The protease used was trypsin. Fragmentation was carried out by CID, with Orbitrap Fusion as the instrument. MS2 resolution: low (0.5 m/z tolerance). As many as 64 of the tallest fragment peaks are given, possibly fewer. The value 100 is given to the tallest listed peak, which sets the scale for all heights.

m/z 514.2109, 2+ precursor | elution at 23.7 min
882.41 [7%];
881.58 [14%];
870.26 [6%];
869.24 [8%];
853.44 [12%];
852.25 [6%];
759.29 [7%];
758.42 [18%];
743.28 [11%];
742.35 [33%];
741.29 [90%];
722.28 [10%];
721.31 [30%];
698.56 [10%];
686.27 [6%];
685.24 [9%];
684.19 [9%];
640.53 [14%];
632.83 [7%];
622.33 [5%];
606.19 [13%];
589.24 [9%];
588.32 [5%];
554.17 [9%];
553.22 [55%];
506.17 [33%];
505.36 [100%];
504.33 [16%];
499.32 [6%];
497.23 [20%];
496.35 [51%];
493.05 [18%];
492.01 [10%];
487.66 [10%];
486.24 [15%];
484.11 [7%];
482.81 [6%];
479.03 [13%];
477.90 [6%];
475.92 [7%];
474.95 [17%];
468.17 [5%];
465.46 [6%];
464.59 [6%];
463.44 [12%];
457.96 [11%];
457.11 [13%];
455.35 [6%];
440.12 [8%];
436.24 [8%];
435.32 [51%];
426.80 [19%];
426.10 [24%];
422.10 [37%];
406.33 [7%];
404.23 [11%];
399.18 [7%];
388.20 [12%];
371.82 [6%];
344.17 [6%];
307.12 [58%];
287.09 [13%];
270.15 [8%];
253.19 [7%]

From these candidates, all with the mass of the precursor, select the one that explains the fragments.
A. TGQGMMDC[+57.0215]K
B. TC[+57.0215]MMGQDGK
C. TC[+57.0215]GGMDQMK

A - TGQGMMDC[+57.0215]K. The b and y ion matches total 14 for A, 3 for B and 4 for C.

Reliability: 0.99
Ions assigned:
270.15  b3-NH3+
287.09  b3+
307.12  y2+
344.17  b4+
422.10  y3+
435.32  y7++
457.11  b5-H2O+
505.36  precursor-H2O++
553.22  y4+
554.17  y4+ isotope
588.32  b6-H2O+
589.24  b6-NH3+
606.19  b6+
684.19  y5+
721.31  b7+
722.28  b7+ isotope
741.29  y6+
742.35  y6+ isotope
852.25  y7-NH3+
869.24  y7+
870.26  y7+ isotope